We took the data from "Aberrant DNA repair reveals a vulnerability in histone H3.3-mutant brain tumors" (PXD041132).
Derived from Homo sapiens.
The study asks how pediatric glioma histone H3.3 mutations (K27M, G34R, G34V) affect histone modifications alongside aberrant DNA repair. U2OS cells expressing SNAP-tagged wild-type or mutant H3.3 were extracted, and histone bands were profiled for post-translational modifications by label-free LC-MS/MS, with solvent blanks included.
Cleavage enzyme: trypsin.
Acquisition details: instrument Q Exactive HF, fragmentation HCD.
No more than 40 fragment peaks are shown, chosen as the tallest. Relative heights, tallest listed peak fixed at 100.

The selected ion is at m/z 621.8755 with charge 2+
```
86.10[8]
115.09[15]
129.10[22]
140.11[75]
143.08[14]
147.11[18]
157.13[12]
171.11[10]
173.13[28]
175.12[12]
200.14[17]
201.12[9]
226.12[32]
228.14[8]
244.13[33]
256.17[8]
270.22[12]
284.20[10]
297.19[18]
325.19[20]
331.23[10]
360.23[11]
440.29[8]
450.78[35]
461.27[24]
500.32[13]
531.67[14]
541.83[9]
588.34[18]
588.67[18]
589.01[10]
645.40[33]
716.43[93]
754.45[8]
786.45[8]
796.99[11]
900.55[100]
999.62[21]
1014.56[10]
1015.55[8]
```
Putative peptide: AATVK[Propionyl]AK[Propionyl]TNVK (prob. 90%)
Mods: propionylation on K5 and propionylation on K7
Formula: C55H99N15O17
Calculated monoisotopic mass: 1241.7343 Da
Share of listed intensity explained: 66%
Cleavages seen: 8 of 10
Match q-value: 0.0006
Protein match: cAMP-dependent protein kinase type I-alpha regulatory subunit (PRKAR1A, P10644)
Assignments: a2 = 115.09; y1-18 = 129.10; b2 = 143.08; y1 = 147.11; int TV-28 = 173.13; int TV = 201.12; b3-18 = 226.12; b3 = 244.13; int K[Propionyl]A = 256.17; int VK[Propionyl] = 284.20; b4-18 = 325.19; y3 = 360.23; int K[Propionyl]AK[Propionyl] = 440.29; y7^2+ = 450.78; y4 = 461.27; y8^2+ = 500.32; y9-18^2+ = 541.83; y5 = 645.40; y6 = 716.43; y7 = 900.55; y8 = 999.62